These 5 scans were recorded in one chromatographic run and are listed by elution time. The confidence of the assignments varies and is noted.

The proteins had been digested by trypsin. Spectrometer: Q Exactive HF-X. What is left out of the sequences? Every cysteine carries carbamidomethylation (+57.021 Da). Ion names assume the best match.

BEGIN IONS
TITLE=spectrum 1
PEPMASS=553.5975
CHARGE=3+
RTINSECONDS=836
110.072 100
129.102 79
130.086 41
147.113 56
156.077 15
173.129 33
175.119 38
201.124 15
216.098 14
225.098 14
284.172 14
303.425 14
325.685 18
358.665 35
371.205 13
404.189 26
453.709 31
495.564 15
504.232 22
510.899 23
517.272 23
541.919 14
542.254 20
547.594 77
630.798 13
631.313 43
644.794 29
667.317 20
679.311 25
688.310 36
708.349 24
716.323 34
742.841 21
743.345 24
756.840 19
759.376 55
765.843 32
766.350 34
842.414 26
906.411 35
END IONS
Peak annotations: none made
Peptide call: not identified

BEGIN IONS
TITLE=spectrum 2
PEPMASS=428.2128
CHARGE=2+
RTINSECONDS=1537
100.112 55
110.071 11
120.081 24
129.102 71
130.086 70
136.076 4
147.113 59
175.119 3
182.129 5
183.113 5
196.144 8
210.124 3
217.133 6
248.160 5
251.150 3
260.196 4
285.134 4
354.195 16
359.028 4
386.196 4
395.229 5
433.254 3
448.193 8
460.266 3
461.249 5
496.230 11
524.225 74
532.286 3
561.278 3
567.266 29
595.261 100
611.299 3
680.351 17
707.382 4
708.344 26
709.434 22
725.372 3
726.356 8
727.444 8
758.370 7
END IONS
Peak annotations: 147.113 [y1]; 611.299 [y5]; 758.370 [y6]; 129.102 [y1-H2O]; 130.086 [y1-NH3]; 217.133 [a2]; 120.081 [Imm-F]
Peptide call: PFETSFK - highly likely
Order not shown by the fragments: E3-F6

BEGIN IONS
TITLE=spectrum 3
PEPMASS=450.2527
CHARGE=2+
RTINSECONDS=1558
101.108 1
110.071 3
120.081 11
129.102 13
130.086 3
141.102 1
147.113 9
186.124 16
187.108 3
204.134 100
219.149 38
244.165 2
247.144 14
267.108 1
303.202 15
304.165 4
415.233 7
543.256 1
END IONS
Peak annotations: 147.113 [y1]; 244.165 [y2]; 267.108 [b2]; 543.256 [b4]; 129.102 [y1-H2O]; 130.086 [y1-NH3]; 101.108 [Imm-K]; 110.071 [Imm-H]
Peptide call: HELYLPK - more likely than not

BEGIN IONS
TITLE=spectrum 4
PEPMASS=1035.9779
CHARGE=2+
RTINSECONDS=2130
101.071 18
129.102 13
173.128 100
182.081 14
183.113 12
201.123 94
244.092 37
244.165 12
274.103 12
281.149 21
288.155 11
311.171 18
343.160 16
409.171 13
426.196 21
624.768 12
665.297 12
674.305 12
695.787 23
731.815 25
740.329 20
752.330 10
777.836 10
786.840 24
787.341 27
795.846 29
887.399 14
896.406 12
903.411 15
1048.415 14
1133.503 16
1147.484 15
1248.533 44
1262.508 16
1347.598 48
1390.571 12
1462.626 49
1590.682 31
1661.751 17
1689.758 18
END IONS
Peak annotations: 182.081 [y1]; 281.149 [y2]; 201.123 [b2]; 288.155 [b3]; 903.411 [b9]; 1133.503 [b11]; 1248.533 [b12]; 624.768 [b12 2+]; 1347.598 [b13]; 674.305 [b13 2+]; 1462.626 [b14]; 731.815 [b14 2+]; 1590.682 [b15]; 795.846 [b15 2+]; 1689.758 [b16]; 183.113 [b2-H2O]; 665.297 [b13-H2O 2+]; 786.840 [b15-H2O 2+]; 887.399 [b17-NH3 2+]; 173.128 [a2]; 1661.751 [a16]; 244.092 [int(DQ)]; 274.103 [int(SGE)]; 343.160 [int(VDQ)]; 101.071 [Imm-Q]; 787.341 [b15-H2O 2+ isotope]
Peptide call: SISGESGERTEDVDQVTVY - almost certain
Termini: one end was not made by the enzyme
Order not shown by the fragments: S1-I2, G4-R9, T10-E11

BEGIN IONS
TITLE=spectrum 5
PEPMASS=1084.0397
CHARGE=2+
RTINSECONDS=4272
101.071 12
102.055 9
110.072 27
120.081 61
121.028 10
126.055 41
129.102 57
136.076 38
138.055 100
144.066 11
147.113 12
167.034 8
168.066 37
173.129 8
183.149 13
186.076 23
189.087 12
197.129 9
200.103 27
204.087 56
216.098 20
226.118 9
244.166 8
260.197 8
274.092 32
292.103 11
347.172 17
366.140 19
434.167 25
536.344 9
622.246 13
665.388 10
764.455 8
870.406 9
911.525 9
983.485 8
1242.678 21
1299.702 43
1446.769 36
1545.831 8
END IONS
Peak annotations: 147.113 [y1]; 260.197 [y2]; 536.344 [y4]; 665.388 [y5]; 764.455 [y6]; 911.525 [y7]; 1242.678 [y10]; 1299.702 [y11]; 1446.769 [y12]; 1545.831 [y13]; 189.087 [b2]; 622.246 [b5]; 129.102 [y1-H2O]; 226.118 [int(GPA)]; 434.167 [int(SQW[+31.9898])]; 101.071 [Imm-Q]; 102.055 [Imm-E]; 120.081 [Imm-F]; 136.076 [Imm-Y]
Peptide call: TSSQW[+31.9898]VFGPAYFVEYLIK - highly likely
Order not shown by the fragments: T1-S2, S3-W5, P9-Y11, Y15-L16